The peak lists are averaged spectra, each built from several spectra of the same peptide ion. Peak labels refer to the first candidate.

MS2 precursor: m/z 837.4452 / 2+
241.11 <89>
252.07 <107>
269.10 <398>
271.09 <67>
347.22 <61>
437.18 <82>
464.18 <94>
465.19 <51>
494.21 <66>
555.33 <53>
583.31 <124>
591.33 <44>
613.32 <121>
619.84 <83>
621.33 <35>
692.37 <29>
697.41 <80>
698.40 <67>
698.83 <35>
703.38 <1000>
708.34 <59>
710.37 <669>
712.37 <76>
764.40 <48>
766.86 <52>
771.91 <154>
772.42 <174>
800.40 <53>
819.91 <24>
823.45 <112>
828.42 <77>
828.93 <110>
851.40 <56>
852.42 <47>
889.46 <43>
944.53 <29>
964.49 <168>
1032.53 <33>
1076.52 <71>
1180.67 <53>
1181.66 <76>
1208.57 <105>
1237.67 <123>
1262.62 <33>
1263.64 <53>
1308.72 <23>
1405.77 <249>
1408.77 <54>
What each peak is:
  347.22 y3
  613.32 y5
  710.37 y6
  823.45 y7
  1180.67 y10
  1237.67 y11
  1308.72 y12
  1405.77 y13
  703.38 y13 2+
  771.91 y14 2+
  269.10 b2
  437.18 b4
  494.21 b5
  851.40 b8
  964.49 b9
  764.40 b14 2+
  692.37 y6-H2O
  698.83 b13-H2O 2+
  241.11 a2
  828.42 parent-H2O 2+
  828.93 parent-NH3 2+
  583.31 internal-PAGPFL
  772.42 y14 2+ 13C
  852.42 b8 13C
  1181.66 y10 13C
Leading candidate: MHPAGPFLIPHESLK
Confidence in the match: very high, 99%
Modified residues: none | Calculated mass: 1672.8759 Da | Matched intensity: 75% | Cleavages seen: 10 of 14 | Residues the ladder does not order: P6-L8, H11-E12, S13-L14

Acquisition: Sample origin: Zea mays. The method of fragmentation was CID.